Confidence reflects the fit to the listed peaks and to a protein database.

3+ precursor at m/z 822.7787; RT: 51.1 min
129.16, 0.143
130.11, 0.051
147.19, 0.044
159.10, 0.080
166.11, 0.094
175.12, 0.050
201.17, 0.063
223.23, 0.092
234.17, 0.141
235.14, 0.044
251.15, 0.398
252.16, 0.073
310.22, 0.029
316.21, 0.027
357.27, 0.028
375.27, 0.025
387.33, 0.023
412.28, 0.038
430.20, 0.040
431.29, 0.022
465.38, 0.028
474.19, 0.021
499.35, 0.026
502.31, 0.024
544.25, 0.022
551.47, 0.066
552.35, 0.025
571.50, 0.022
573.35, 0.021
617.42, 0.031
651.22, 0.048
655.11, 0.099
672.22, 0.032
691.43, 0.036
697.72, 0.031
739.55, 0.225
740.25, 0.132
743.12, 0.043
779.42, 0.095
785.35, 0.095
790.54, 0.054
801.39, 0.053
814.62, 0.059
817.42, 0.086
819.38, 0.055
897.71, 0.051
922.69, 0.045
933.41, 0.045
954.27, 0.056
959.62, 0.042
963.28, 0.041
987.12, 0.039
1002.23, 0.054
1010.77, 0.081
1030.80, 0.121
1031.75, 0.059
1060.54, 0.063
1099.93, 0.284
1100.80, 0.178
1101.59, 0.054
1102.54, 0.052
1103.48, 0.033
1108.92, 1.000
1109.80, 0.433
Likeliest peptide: LHPVILASIVDSYERRNEGAAR
Estimated probability: 0.99
Theoretical neutral mass: 2465.3139 Da
Mass error: +0.1 ppm
Intensity explained: 47%
Cleavages seen: 7 of 21
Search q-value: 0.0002
From protein: Eukaryotic translation initiation factor 3 subunit F (Eif3f, Q9DCH4)
Taxon: Mus musculus
Precursor neutral mass: 2465.314 Da
Order taken from the database: P3-V4, A7-D11, S12-A21
Explained peaks:
1108.92,y20²⁺
251.15,b2
1099.93,y20-H2O²⁺ or y20-NH3²⁺
739.55,y20³⁺
234.17,b2-NH3
655.11,y11²⁺
779.42,y21-H2O³⁺ or y21-NH3³⁺
785.35,y21³⁺
223.23,a2
1010.77,y18²⁺
954.27,y17²⁺
897.71,y16²⁺
175.12,y1

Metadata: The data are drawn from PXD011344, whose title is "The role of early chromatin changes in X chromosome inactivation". Source organism: Mus musculus. The study examines the order of chromatin and transcription changes during X chromosome loss of activity, induced by doxycycline-driven Xist expression in female mouse embryonic stem cells. To find HDAC3 interaction partners, anti-FLAG immunoprecipitations from endogenously 3xFLAG-tagged HDAC3 cells were compared with untagged parental cells by label-free mass spectrometry, in five replicates each. Experimental condition: strain: TX1072 female embryonic stem cell line or derived clone; material: embryonic stem cell nuclear extract; extract: anti-FLAG immunoprecipitation, on-bead digest. Peptides were produced with trypsin as the protease. Spectra were acquired by HCD fragmentation; the instrument was Orbitrap Fusion. Low-resolution MS/MS; allow 0.5 m/z on fragment masses.